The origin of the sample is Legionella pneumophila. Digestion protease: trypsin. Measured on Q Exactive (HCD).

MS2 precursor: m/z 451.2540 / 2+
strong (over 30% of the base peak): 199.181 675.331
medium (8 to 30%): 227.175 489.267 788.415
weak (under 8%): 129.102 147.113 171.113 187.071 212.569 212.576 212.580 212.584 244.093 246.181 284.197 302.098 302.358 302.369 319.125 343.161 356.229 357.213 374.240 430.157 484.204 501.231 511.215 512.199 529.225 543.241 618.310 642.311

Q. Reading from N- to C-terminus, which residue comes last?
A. Residue: lysine (K).

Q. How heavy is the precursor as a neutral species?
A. 900.493 Da, obtained as 2 × (m/z − 1.00728).

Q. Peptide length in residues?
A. Length: 8 residues.

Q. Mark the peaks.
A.
ion	m/z
y(1)-H2O	129.102
y(1)	147.113
int. LG	171.113
int. GE	187.071
a(2)	199.181
b(2)	227.175
int. DQ	244.093
y(2)	246.181
b(3)	284.197
int. GED	302.098
int. DQV	343.161
y(3)-H2O	356.229
y(3)-NH3	357.213
y(3)	374.240
int. GEDQ	430.157
y(4)	489.267
y(5)	618.310
y(6)	675.331
y(7)	788.415

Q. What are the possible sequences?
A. LLGEDQVK
Estimated probability: 0.99

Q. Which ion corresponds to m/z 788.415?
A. Ion: y(7). m/z: 788.415. Corresponds to the last 7 residues (LGEDQVK), charge 1+.